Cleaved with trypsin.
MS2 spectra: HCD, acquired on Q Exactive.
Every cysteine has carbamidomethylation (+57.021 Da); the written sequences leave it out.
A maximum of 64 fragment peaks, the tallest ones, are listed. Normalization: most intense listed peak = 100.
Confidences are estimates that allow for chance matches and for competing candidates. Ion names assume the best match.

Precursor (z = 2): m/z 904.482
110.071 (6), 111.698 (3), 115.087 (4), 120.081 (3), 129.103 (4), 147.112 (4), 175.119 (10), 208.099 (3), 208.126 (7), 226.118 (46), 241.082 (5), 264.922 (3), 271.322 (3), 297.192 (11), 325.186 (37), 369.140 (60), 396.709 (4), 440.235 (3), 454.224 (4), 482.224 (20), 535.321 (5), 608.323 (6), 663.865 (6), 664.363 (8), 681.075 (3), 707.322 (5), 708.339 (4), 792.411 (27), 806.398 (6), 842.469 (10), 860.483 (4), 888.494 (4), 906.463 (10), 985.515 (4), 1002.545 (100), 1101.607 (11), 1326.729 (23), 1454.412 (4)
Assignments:
  175.12 y1
  440.24 y3
  608.32 y5
  792.41 y7
  1002.55 y9
  1101.61 y10
  1326.73 y12
  663.87 y12²⁺
  241.08 b2
  369.14 b3
  482.22 b4
  707.32 b6
  806.40 b7
  985.52 y9-NH3
  226.12 PQ internal
  325.19 PQV internal
  535.32 PQVPL internal
  110.07 immonium H
  664.36 y12²⁺ iso1
Peptide: (pyro)-QEQLPQVPLPSPAHQR, very high
Chemical formula: C80H126N24O24
Explained intensity: 81%
Backbone bonds with an ion: 9 of 15
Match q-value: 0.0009